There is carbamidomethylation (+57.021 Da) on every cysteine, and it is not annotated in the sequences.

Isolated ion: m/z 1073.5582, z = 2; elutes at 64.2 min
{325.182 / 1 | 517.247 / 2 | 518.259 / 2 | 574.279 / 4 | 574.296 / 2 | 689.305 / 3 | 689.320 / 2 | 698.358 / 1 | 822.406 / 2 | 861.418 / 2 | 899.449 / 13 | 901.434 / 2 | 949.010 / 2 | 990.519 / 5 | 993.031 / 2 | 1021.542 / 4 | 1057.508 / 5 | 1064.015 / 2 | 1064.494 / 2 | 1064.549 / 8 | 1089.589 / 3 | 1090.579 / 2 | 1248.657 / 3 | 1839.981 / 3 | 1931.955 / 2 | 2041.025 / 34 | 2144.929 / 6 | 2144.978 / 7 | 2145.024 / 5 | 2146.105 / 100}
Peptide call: LTKPAGSTAYVSAPIDGPLGSGS (0.90)
Elemental formula: C94H152N24O33 | Mass error: +3.0 ppm | Share of listed intensity explained: 36% | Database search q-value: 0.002 | From protein: Uncharacterized protein (A0A6M4B741) | Position in protein: 247-269 | Measured neutral mass: 2145.102 Da | Peptide ends: one end was not made by the enzyme | Order not shown by the fragments: L1-T2, K3-Y10, S12-A13, P14-I15, G17-L19, S21-G22
Fragment assignments: b22 2041.025; y10 899.449; p-H2O^2 1064.549; b10 990.519; y12 1057.508; y7 574.279; y8 689.305; b19 1839.981; b11 1089.589; y21 1931.955; b20^2 949.010; int GPLG 325.182

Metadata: Proteins were subjected to digestion with trypsin. The instrument in this experiment was timsTOF HT.